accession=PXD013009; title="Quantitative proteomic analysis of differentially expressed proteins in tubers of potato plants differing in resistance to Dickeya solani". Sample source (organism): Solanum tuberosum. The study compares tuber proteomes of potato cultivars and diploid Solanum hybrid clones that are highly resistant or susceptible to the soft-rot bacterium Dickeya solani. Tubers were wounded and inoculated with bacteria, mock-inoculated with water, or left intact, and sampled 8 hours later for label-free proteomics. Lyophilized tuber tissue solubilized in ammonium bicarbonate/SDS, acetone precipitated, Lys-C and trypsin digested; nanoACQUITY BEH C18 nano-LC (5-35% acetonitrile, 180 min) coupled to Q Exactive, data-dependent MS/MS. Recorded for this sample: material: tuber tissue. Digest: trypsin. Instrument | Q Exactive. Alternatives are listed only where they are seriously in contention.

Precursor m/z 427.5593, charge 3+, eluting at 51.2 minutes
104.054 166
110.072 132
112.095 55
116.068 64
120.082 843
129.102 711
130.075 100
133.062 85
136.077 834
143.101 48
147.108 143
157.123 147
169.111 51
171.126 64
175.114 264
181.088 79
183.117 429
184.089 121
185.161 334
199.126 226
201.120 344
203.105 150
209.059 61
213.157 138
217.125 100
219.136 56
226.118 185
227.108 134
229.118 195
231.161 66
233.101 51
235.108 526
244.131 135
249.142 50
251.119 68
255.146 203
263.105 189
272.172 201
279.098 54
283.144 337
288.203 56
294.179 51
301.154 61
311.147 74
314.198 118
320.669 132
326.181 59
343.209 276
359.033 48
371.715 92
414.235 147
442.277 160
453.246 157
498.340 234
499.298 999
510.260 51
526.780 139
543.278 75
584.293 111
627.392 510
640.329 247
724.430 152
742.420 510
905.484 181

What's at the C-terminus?
R (arginine).

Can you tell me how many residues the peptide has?
The peptide has 11 residues.

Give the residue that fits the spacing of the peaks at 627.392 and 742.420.
The difference is 115.028, which corresponds to aspartate (D), residue mass 115.027.

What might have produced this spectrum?
LDFYDKGVAPR
Confidence: near certain, 99%
Close rivals: none found

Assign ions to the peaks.
immonium F at 120.082, immonium Y at 136.077, a2+ at 201.120, b2+ at 229.118, internal DK at 244.131, y2-NH3+ at 255.146, y2+ at 272.172, internal YD at 279.098, y6++ at 314.198, y3-NH3+ at 326.181, y3+ at 343.209, y7++ at 371.715, y4+ at 442.277, y8++ at 453.246, y5+ at 499.298, y9++ at 526.780, y10++ at 584.293, y6+ at 627.392, y7+ at 742.420, y8+ at 905.484

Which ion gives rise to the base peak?
The ion at m/z 499.298 is y5+, corresponding to the last 5 residues (GVAPR), charge 1+.